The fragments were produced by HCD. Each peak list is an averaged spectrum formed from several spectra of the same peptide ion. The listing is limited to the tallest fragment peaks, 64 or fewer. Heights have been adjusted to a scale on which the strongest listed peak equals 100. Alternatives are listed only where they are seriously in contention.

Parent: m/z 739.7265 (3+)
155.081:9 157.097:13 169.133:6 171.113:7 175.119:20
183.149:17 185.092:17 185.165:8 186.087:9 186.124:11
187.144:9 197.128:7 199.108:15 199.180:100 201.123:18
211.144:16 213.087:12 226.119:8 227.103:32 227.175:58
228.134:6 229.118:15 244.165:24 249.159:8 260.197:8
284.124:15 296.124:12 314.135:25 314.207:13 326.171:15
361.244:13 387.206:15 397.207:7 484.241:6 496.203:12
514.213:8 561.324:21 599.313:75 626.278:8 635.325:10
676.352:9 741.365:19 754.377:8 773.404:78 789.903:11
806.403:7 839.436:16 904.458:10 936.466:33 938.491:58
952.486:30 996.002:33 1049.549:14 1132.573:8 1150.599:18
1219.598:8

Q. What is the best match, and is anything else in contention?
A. LLSPEVANDKTLYPDAETIK, 99%

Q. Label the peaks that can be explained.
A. 199.180 [a2] | 773.404 [y7] | 227.175 [b2] | 996.002 [y18^2+] | 936.466 [y8] | 227.103 [internal-PE] | 952.486 [y17^2+] | 314.135 [internal-SPE] | 561.324 [y5] | 1150.599 [y10] | 201.123 [internal-LS] | 185.092 [internal-SP] | 839.436 [y15^2+] | 199.108 [internal-PE-CO] | 284.124 [internal-PDA] | 229.118 [internal-EV] | 387.206 [y7^2+] | 326.171 [internal-PEV] | 1049.549 [y9] | 314.207 [b3] | 361.244 [y3] | 157.097 [internal-SP-CO] | 296.124 [internal-SPE-H2O] | 213.087 [internal-PD] | 789.903 [y14^2+] | 635.325 [y17^3+] | 186.087 [internal-AN] | 676.352 [y6] | 626.278 [internal-PEVAND] | 260.197 [y2] | 514.213 [internal-PDAET] | 171.113 [internal-VA] | 397.207 [internal-PEVA]